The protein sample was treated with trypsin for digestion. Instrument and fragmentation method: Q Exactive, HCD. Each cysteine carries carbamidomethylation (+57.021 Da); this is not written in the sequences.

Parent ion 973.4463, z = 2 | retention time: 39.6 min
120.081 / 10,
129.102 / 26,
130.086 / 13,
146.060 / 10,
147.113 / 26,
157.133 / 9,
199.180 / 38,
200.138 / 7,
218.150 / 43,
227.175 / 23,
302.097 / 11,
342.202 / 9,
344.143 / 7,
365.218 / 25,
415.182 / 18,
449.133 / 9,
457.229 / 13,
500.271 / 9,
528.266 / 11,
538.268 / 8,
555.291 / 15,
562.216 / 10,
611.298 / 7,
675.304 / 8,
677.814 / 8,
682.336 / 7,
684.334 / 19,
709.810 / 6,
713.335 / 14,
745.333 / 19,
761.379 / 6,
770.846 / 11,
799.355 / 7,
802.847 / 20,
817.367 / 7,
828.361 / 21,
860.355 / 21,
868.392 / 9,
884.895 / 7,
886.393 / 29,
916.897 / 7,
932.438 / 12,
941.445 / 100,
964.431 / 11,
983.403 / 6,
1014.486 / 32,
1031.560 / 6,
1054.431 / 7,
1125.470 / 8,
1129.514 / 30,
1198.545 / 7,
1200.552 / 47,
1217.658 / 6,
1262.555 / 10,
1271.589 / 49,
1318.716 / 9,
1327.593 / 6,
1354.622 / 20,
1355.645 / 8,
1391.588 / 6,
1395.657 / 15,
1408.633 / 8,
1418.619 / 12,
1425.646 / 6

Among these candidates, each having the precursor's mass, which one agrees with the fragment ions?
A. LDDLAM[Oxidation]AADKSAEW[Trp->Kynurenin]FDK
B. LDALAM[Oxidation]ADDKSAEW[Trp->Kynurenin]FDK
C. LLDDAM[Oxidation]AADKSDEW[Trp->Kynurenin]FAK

C = LLDDAM[Oxidation]AADKSDEW[Trp->Kynurenin]FAK. Looking at matched b and y ions, we get 16 for A, 7 for B and 25 for C.

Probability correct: 0.90
Annotated peaks: imm(F) 120.081, y1-H2O 129.102, y1-NH3 130.086, y1 147.113, a2 199.180, y2-H2O 200.138, y2 218.150, b2 227.175, int(DDA) 302.097, b3 342.202, int(LDD) 344.143, y3 365.218, int(LDDA) 415.182, int(DDAM[Oxidation]) 449.133, b4 457.229, a5 500.271, b5 528.266, y4-NH3 538.268, y4 555.291, b6-CH4SO 611.298, b6 675.304, y12-CH4SO++ 677.814, b7-CH4SO 682.336, y5 684.334, y12++ 709.810, y13-CH4SO++ 713.335, y13++ 745.333, y14-CH4SO++ 770.846, y6 799.355, y14++ 802.847, b8 817.367, y15-CH4SO++ 828.361, y15++ 860.355, y7 886.393, y16++ 916.897, prec-CH4SO++ 941.445, prec-H2O++ 964.431, y8 1014.486, y9 1129.514, y10 1200.552, b12 1262.555, y11 1271.589, b13-CH4SO 1327.593, y12-CH4SO 1354.622, b13 1391.588, y12 1418.619